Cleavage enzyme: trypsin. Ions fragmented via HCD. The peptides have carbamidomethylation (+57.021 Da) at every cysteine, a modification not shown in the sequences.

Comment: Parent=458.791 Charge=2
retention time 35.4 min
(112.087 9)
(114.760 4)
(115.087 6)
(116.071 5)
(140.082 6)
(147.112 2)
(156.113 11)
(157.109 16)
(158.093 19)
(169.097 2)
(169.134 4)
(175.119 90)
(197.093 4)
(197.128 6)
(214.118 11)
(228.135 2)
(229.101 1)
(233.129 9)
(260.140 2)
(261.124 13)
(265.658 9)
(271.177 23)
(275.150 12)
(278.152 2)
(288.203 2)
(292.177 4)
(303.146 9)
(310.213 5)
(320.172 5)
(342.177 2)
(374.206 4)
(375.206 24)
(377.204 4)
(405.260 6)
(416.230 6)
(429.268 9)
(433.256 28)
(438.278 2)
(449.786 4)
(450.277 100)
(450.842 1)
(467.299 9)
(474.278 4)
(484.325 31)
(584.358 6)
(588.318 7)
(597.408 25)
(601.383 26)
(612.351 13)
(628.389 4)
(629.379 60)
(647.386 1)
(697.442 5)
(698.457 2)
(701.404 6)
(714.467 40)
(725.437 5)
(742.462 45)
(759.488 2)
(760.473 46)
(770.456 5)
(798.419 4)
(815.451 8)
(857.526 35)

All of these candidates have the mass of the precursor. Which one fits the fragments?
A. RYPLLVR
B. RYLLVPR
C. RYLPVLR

RYLPVLR, choice C. In terms of matched b and y ions, the counts are 6 for A, 7 for B and 10 for C.

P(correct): 0.99
Ion assignments:
175.119,y1
288.203,y2
484.325,y4
597.408,y5
760.473,y6
320.172,b2
433.256,b3
265.658,b4++
629.379,b5
742.462,b6
157.109,y1-H2O
158.093,y1-NH3
271.177,y2-NH3
467.299,y4-NH3
303.146,b2-NH3
416.230,b3-NH3
612.351,b5-NH3
725.437,b6-NH3
292.177,a2
405.260,a3
601.383,a5
714.467,a6
449.786,precursor-H2O++
450.277,precursor-NH3++
169.134,internal-PV-CO
197.128,internal-PV
310.213,internal-LPV
374.206,internal-YLP
112.087,imm R-NH3